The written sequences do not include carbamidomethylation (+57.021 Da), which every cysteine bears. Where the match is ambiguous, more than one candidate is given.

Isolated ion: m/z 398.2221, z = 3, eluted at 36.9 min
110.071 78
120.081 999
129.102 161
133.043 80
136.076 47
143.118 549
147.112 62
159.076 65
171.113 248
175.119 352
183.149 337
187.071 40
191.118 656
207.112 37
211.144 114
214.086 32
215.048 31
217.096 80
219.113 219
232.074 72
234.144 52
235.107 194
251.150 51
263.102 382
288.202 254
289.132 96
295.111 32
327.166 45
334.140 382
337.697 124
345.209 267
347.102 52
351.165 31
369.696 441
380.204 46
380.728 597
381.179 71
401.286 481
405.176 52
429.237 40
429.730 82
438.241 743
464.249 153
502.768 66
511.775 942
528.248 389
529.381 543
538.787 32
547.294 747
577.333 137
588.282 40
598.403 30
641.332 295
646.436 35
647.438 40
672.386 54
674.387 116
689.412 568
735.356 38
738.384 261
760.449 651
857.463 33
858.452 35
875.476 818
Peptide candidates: {"VAFDACKLLR": "99%"}
Modified residues: only the fixed ones | Molecular formula: C53H89N15O14S | Precursor error: +0.9 ppm | Bonds covered: 9 of 9 | Order taken from the database: none
Annotation:
110.071 78 n/a
120.081 999 imm F
129.102 161 n/a
133.043 80 imm C(cam)
136.076 47 n/a
143.118 549 a(2)
147.112 62 n/a
159.076 65 internal DA-CO
171.113 248 b(2)
175.119 352 y(1)
183.149 337 n/a
187.071 40 internal DA
191.118 656 internal AF-CO
207.112 37 n/a
211.144 114 n/a
214.086 32 n/a
215.048 31 n/a
217.096 80 n/a
219.113 219 internal AF
232.074 72 internal AC
234.144 52 n/a
235.107 194 internal FD-CO
251.150 51 n/a
263.102 382 internal FD
288.202 254 y(2)
289.132 96 internal CK
295.111 32 n/a
327.166 45 n/a
334.140 382 internal AFD
337.697 124 n/a
345.209 267 y(5) 2+
347.102 52 internal DAC
351.165 31 n/a
369.696 441 n/a
380.204 46 n/a
380.728 597 y(6) 2+
381.179 71 n/a
401.286 481 y(3)
405.176 52 internal AFDA
429.237 40 y(7)-H2O 2+
429.730 82 y(7)-NH3 2+
438.241 743 y(7) 2+
464.249 153 n/a
502.768 66 y(8)-H2O 2+
511.775 942 y(8) 2+
528.248 389 n/a
529.381 543 y(4)
538.787 32 n/a
547.294 747 y(9) 2+
577.333 137 n/a
588.282 40 n/a
598.403 30 n/a
641.332 295 n/a
646.436 35 n/a
647.438 40 n/a
672.386 54 y(5)-NH3
674.387 116 n/a
689.412 568 y(5)
735.356 38 n/a
738.384 261 n/a
760.449 651 y(6)
857.463 33 y(7)-H2O
858.452 35 y(7)-NH3
875.476 818 y(7)

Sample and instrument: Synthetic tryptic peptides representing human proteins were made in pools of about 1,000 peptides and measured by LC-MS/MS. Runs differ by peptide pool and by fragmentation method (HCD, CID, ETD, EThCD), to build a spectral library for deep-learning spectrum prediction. Conditions of this sample: run type: standard; material: synthetic tryptic peptide pool. Fragmentation by HCD; spectra measured on Orbitrap Fusion ETD. Sample: chemically synthesised peptides.